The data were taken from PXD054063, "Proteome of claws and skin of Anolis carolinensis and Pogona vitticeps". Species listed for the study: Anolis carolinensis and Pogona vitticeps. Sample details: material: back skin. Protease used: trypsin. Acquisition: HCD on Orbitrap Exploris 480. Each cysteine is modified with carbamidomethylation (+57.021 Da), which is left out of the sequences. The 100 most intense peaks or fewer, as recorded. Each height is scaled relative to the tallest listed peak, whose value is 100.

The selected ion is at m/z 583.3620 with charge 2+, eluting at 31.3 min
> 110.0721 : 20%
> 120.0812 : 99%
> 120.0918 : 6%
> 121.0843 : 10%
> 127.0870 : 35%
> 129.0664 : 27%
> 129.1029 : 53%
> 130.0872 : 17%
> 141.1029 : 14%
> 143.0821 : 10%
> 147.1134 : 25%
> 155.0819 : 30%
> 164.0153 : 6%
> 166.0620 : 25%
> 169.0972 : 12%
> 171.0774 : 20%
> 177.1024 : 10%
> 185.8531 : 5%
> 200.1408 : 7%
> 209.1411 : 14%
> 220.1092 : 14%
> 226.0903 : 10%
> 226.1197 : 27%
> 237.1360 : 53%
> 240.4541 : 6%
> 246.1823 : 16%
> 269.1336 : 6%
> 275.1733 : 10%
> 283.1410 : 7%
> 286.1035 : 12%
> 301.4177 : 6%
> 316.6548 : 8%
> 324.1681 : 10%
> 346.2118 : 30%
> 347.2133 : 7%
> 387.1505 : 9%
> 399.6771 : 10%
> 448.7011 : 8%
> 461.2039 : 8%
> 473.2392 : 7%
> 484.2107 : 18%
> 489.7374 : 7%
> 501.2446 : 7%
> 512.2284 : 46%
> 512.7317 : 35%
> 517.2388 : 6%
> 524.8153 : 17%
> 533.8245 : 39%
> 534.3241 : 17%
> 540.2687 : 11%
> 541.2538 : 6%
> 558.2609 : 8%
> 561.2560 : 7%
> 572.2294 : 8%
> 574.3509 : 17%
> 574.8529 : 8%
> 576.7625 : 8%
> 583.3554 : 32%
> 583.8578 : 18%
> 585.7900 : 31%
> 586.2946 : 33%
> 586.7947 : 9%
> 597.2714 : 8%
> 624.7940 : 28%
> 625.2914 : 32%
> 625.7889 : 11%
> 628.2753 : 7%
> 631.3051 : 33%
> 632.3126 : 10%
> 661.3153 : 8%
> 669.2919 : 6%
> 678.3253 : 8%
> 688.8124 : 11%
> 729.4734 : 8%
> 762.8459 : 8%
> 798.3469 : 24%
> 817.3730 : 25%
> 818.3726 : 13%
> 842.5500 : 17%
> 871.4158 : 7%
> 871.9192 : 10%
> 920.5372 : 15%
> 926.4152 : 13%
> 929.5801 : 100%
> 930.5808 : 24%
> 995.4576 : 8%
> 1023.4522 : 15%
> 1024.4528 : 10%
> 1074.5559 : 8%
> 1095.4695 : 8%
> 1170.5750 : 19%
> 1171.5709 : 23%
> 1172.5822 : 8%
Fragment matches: immonium H 110.0721; y1-H2O 129.1029; y1-NH3 130.0872; y1 147.1134; a2 209.1411; b2 237.1360; y2 246.1823; b3 324.1681; y9-H2O++ 524.8153; y9++ 533.8245; y9++ isotope 534.3241; p-H2O++ 574.3509; p-H2O++ isotope 574.8529; p++ 583.3554; p++ isotope 583.8578; y7 842.5500; b8 920.5372; y8 929.5801; y8 isotope 930.5808
Match: VHSLVLRDVK (prob. 99%)
Mass error: +9.9 ppm
Bond coverage: 5 of 9
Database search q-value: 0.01
From protein: Titin (TTN, A0ABM5EUM0)
Taxon: Pogona vitticeps